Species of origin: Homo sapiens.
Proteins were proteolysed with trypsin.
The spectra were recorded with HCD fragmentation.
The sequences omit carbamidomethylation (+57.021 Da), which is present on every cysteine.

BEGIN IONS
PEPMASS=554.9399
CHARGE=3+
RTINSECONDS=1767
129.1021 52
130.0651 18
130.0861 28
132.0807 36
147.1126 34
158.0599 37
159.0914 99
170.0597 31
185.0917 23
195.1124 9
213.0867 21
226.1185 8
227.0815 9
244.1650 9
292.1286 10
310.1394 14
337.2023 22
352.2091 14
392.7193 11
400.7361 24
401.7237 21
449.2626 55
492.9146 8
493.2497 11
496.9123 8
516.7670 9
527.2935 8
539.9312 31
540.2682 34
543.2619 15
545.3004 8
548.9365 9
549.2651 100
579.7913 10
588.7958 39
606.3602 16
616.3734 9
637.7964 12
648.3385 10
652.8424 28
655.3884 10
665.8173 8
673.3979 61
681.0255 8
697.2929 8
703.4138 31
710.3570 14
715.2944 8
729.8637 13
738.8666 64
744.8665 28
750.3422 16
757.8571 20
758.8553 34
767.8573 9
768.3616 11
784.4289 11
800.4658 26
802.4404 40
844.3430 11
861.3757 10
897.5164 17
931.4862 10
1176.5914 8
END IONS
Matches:
#1 WGDKGSTEEGARLEK 99%
Explained intensity: 56%; Species: Homo sapiens; Neutral mass: 1661.798 Da; Order taken from the database: G5-S6, A11-R12, L13-E14
Assignments: y1-H2O (129.1021) | y1-NH3 (130.0861) | y1 (147.1126) | W immonium (159.0914) | y6^2+ (337.2023) | y7-H2O^2+ (392.7193) | y7^2+ (401.7237) | y14^3+ (492.9146) | y14^3+ isotope (493.2497) | y9^2+ (516.7670) | precursor-H2O^3+ (548.9365) | precursor-NH3^3+ (549.2651) | y11-H2O^2+ (579.7913) | y11^2+ (588.7958) | y5 (616.3734) | b12^2+ (637.7964) | y12^2+ (652.8424) | y6-H2O (655.3884) | y6 (673.3979) | y13^2+ (710.3570) | y14-H2O^2+ (729.8637) | y14^2+ (738.8666) | b14-NH3^2+ (750.3422) | b14^2+ (758.8553) | y7-H2O (784.4289) | y7 (802.4404) | b8-NH3 (844.3430) | b8 (861.3757) | y8 (931.4862) | y11 (1176.5914)